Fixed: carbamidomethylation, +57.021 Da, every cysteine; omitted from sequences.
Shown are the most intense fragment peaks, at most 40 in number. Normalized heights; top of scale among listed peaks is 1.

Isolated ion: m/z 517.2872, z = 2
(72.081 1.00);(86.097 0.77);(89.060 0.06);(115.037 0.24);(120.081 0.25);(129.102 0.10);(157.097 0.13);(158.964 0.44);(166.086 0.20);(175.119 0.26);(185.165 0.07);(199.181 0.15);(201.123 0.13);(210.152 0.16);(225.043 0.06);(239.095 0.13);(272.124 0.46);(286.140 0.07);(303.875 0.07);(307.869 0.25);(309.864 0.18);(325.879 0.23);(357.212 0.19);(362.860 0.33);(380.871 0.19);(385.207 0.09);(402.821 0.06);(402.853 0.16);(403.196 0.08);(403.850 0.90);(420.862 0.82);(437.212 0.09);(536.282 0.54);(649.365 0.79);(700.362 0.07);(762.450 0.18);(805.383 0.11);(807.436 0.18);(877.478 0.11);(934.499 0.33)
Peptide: VGDIIVFDR, 0.99
Calculated mass: 1032.5604 Da | Error: -0.5 ppm | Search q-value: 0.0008 | Source protein: Putative signal peptidase I (NVIE_017480, A0A060HR70) | Residues: 69-77 | Taxon: Nitrososphaera viennensis
Annotation: immonium V 72.081 | y5 649.365 | immonium L/I 86.097 | y4 536.282 | b3 272.124 | y8 934.499 | y1 175.119 | immonium F 120.081 | a4 357.212 | y6 762.450 | b2 157.097 | y7 877.478 | a2 129.102 | y3 437.212 | b4 385.207 | internal GDI 286.140

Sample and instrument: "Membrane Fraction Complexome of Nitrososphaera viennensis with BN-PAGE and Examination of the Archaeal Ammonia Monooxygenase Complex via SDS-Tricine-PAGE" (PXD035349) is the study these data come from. The sample derives from Nitrososphaera viennensis EN76. Recorded for this sample: strain: EN76; material: membrane fraction; medium: freshwater medium with ammonium chloride and pyruvate; setting: continuous bioreactor culture; extract: n-dodecyl-beta-D-maltoside solubilised membrane proteins, gel bands. Proteolysis was carried out with trypsin. Measurements were performed with Q Exactive HF as the instrument. The peak lists were processed by MaxQuant, which moves fragments of known charge to their 1+ m/z.